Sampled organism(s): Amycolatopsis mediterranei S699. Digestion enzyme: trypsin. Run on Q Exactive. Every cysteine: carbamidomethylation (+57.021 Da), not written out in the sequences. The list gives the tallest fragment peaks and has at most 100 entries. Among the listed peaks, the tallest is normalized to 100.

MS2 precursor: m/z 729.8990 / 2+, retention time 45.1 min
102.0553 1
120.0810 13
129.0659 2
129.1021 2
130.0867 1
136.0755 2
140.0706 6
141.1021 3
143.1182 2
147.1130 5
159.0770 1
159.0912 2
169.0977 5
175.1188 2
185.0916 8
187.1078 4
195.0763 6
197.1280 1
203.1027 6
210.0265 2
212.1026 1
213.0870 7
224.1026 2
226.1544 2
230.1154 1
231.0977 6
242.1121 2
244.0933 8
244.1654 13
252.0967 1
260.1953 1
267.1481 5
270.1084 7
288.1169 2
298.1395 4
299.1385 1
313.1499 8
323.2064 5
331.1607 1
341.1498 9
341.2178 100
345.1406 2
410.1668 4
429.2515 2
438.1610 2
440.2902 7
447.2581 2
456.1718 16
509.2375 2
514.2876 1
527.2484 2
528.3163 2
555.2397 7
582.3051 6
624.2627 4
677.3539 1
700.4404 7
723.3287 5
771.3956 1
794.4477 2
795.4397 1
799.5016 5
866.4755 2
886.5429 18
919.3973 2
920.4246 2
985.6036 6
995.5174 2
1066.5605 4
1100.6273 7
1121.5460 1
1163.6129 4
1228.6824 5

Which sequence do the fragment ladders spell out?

A precursor at m/z 729.8990 with charge 2+ means a neutral mass of 1457.783 Da.

The y ions, taken from the C-terminus, build up from water plus a proton (19.018):
y1 147.1130: +128.0952 = K
y2 244.1654: +97.0524 = P
y3 341.2178: +97.0524 = P
y4 440.2902: +99.0724 = V
y6 700.4404: +260.1502 = a gap that could be F + L/I
y7 799.5016: +99.0612 = V
y8 886.5429: +87.0413 = S
y9 985.6036: +99.0607 = V
y10 1100.6273: +115.0237 = D
y 1228.6824: +128.0551 = a gap that could be Q, or A + G
What remains between the final y ion and the whole peptide (MH+)? 230.11 = a gap that could be E + T, or M + V

b series read N-terminus first; origin at a proton (1.007):
b2 231.0977: +230.0904 = a gap that could be E + T, or M + V
b3 288.1169: +57.0192 = G

The complement of y 1100.6273 lies 71.05 from b 288.1169: A

These singly charged ions give only part of the sequence: [gap 230.0904]GADVSV[gap 260.1502]VPPK.

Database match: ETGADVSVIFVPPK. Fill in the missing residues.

Gap 230.0904 -> ET (230.090)
Gap 260.1502 -> IF (260.152)
The peptide's calculated mass is 1457.777 Da.

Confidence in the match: very strong
Fragment ions: 147.1130 = y1 | 244.1654 = y2 | 341.2178 = y3 | 440.2902 = y4 | 700.4404 = y6 | 799.5016 = y7 | 886.5429 = y8 | 985.6036 = y9 | 1100.6273 = y10 | 1228.6824 = y12 | 231.0977 = b2 | 288.1169 = b3 | 129.1021 = y1-H2O | 130.0867 = y1-NH3 | 226.1544 = y2-H2O | 323.2064 = y3-H2O | 213.0870 = b2-H2O | 270.1084 = b3-H2O | 341.1498 = b4-H2O | 456.1718 = b5-H2O | 555.2397 = b6-H2O | 102.0553 = a1 | 203.1027 = a2 | 129.0659 = internal GA | 159.0770 = internal TG | 169.0977 = internal VS-H2O | 187.1078 = internal VS | 197.1280 = internal VP | 212.1026 = internal TGA-H2O | 230.1154 = internal TGA | 244.0933 = internal GAD | 345.1406 = internal TGAD | 447.2581 = internal SVIF | 120.0810 = immonium F